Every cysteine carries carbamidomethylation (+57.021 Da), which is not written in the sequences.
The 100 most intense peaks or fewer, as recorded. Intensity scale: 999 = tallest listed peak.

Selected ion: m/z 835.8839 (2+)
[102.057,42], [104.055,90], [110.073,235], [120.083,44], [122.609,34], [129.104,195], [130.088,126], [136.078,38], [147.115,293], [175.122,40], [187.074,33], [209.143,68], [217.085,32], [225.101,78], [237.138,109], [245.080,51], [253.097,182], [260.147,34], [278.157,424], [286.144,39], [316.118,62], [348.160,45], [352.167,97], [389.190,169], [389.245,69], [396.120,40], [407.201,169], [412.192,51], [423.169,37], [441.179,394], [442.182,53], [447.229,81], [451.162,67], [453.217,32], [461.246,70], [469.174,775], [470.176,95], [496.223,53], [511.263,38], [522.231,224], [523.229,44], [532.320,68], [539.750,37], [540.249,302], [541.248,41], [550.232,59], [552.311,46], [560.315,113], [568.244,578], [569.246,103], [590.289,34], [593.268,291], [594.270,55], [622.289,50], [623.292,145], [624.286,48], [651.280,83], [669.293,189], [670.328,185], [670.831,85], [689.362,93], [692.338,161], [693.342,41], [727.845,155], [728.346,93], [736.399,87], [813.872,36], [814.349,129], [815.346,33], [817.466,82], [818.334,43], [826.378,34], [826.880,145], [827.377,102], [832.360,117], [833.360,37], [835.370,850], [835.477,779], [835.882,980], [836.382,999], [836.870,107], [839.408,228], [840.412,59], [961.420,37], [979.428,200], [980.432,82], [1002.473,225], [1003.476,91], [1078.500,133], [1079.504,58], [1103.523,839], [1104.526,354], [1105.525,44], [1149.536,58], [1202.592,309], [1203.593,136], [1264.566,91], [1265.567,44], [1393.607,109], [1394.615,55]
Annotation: E immonium (102.06); M immonium (104.06); H immonium (110.07); F immonium (120.08); y_1-H2O+ (129.10); y_1-NH3+ (130.09); Y immonium (136.08); y_1+ (147.12); internal-AD (187.07); internal-HV-CO (209.14); b_2+ (217.09); internal-DH-CO (225.10); internal-HV (237.14); internal-DE (245.08); internal-DH (253.10); y_2-H2O+ (260.15); y_2+ (278.16); internal-VAD (286.14); internal-ADE (316.12); internal-DHV (352.17); y_3-H2O+ (389.19); y_3+ (407.20); internal-TYF (412.19); a_4+ (441.18); a_4+ 13C (442.18); b_4-H2O+ (451.16); internal-DHVT (453.22); b_4+ (469.17); b_4+ 13C (470.18); internal-VTYF (511.26); y_4+ (522.23); b_9++ (539.75); a_5+ (540.25); a_5+ 13C (541.25); b_5-H2O+ (550.23); b_5+ (568.24); b_5+ 13C (569.25); y_5+ (593.27); y_5+ 13C (594.27); b_6-H2O+ (651.28); b_6+ (669.29); y_11++ (670.33); y_11++ 13C (670.83); y_6+ (692.34); y_6+ 13C (693.34); y_12++ (727.85); y_12++ 13C (728.35); b_7-H2O+ (814.35); b_7-H2O+ 13C (815.35); precursor-H2O++ (826.88); precursor-H2O++ 13C (827.38); b_7+ (832.36); b_7+ 13C (833.36); precursor++ (835.88); precursor++ 13C (836.38); y_7+ (839.41); y_7+ 13C (840.41); b_8-H2O+ (961.42); b_8+ (979.43); b_8+ 13C (980.43); y_8+ (1002.47); y_8+ 13C (1003.48); b_9+ (1078.50); b_9+ 13C (1079.50); y_9+ (1103.52); y_9+ 13C (1104.53); y_9+ 13C2 (1105.53); b_10+ (1149.54); y_10+ (1202.59); y_10+ 13C (1203.59); b_11+ (1264.57); b_11+ 13C (1265.57); b_12+ (1393.61); b_12+ 13C (1394.62)
Candidates, best first:
1) TDDHVTYFVADEMK, 99%
Mods: none | Formula: C73H107N17O26S | Explained intensity: 80% | Cleavages seen: 12 of 13 | Source protein: ABC transporter permease (CKN69_11395, A0A2R8A0Z6) | Organism: Carnobacterium divergens | Stretches of unproven order: T1-D2

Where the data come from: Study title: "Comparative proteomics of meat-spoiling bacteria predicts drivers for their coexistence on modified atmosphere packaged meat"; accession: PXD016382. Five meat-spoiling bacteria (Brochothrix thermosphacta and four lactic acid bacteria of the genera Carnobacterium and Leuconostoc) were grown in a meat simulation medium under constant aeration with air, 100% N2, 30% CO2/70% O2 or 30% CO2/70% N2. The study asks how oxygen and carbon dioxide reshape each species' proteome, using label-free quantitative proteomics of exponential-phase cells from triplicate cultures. Sample details: material: bacterial cells; medium: meat simulation medium; time: exponential growth phase. Enzyme: trypsin. Fragmentation: HCD; instrument: Q Exactive HF-X.